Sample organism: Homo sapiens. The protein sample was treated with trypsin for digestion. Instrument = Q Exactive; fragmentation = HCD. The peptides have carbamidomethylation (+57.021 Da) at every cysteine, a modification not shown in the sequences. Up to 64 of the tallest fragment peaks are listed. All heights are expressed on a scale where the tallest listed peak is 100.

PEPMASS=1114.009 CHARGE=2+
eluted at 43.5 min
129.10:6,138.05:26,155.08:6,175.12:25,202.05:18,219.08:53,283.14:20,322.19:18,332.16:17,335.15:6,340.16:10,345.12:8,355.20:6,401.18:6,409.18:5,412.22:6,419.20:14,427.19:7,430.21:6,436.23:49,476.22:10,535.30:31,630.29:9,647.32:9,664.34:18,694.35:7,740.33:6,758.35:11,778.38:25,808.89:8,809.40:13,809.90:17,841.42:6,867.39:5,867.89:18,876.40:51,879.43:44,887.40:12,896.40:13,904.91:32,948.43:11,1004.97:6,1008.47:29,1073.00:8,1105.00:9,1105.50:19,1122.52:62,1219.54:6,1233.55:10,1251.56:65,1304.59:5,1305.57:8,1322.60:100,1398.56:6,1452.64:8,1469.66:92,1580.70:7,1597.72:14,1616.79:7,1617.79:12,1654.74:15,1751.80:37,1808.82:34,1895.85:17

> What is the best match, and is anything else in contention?
AM(+15.99)LSGPGQFAENETNEVNFR, 99%

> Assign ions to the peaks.
b2-CH4SO (155.08); y1 (175.12); b2 (219.08); internal PGQ (283.14); y2 (322.19); b3 (332.16); internal GPGQ (340.16); b4-CH4SO (355.20); b4-H2O (401.18); b5-CH4SO (412.22); b4 (419.20); internal PGQF (430.21); y3 (436.23); b5 (476.22); y4 (535.30); b7 (630.29); y5-NH3 (647.32); y5 (664.34); b8-CH4SO (694.35); b8-H2O (740.33); b8 (758.35); y6 (778.38); b9-CH4SO (841.42); y15-H2O²⁺ (867.39); y15-NH3²⁺ (867.89); y15²⁺ (876.40); y7 (879.43); y16-NH3²⁺ (896.40); y16²⁺ (904.91); y17²⁺ (948.43); y18²⁺ (1004.97); y8 (1008.47); p-H2O²⁺ (1105.00); b11 (1105.50); y9 (1122.52); b12 (1219.54); y10-H2O (1233.55); y10 (1251.56); y11-H2O (1304.59); y11-NH3 (1305.57); y11 (1322.60); y12-NH3 (1452.64); y12 (1469.66); y13-NH3 (1580.70); y13 (1597.72); y14 (1654.74); y15 (1751.80); y16 (1808.82); y17 (1895.85)

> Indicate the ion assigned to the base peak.
That's y11 at m/z 1322.60, in other words the last 11 residues (AENETNEVNFR), charge 1+.

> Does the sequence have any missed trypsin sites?
No.